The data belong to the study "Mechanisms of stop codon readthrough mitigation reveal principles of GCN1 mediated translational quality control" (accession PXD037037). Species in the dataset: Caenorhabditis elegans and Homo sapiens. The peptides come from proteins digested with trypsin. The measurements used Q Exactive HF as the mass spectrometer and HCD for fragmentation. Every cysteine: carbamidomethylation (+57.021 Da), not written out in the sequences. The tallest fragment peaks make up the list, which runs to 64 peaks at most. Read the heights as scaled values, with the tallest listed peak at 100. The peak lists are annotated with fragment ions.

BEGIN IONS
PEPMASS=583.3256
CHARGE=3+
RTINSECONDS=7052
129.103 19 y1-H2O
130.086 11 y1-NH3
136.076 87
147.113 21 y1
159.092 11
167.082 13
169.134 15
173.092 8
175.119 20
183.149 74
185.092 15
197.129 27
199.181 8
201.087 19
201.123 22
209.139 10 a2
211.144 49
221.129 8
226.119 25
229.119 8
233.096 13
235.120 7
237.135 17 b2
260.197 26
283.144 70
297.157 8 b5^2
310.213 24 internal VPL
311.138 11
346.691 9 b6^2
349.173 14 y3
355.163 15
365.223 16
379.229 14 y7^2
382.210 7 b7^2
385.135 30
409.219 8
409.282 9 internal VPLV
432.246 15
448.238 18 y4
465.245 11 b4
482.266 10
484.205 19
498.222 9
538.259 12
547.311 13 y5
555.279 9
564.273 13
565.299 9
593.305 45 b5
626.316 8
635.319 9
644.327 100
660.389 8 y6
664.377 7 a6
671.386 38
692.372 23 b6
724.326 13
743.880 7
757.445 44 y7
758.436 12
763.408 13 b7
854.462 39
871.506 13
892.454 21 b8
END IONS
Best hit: HVIDQVAEVPLVVSDK (secure)
PTMs: none | Molecular formula: C78H130N20O25 | Calculated mass: 1746.9516 Da | Intensity explained: 28% | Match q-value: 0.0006 | Taxon: Caenorhabditis elegans | Measured neutral mass: 1746.955 Da